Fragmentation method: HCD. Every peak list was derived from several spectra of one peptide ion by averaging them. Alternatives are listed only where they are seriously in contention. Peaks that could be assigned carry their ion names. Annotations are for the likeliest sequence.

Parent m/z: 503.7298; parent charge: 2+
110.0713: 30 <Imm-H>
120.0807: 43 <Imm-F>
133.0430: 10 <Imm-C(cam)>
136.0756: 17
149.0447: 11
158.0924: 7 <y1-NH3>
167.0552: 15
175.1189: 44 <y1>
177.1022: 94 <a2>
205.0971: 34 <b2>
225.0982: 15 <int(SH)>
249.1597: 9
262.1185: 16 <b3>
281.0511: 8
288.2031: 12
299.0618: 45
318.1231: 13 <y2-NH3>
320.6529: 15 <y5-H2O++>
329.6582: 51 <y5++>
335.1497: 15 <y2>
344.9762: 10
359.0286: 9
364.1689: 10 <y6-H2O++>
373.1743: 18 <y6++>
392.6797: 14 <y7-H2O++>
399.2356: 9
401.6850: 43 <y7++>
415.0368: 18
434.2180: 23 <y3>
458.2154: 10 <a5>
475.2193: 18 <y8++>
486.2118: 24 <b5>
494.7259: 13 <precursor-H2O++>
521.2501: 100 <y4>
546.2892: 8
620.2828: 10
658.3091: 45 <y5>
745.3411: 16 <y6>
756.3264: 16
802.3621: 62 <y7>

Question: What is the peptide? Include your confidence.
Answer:
1) GFGSHSVC(+57.02)R (0.99)

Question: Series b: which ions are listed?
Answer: b2, b3 and b5.

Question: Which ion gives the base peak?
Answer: Ion: y4. m/z: 521.2501. Corresponds to the last 4 residues (SVCR), charge 1+.